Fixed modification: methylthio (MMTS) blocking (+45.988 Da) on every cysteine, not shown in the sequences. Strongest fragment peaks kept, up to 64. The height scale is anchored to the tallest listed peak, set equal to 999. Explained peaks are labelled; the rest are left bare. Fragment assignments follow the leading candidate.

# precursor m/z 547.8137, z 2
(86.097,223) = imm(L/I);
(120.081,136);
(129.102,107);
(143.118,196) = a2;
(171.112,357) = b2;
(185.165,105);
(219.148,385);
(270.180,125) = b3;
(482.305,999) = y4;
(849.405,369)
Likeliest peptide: AVVIDDPPLR
Conf.: 90%
Other contenders: none
Mods: none
Precursor error: -0.3 ppm
Share of listed intensity explained: 63%
Bonds covered: 3 of 9
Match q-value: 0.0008
Protein match: Actin-related protein 5 (ARP5, P53946)
Neutral mass: 1093.613 Da

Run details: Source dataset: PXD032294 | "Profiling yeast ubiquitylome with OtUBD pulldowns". Sample: Saccharomyces cerevisiae. Conditions of this sample: material: whole cell lysate, affinity pulldown eluate; medium: YPD; time: mid-exponential phase. The protease here was trypsin. Mass spectrometer: Q Exactive.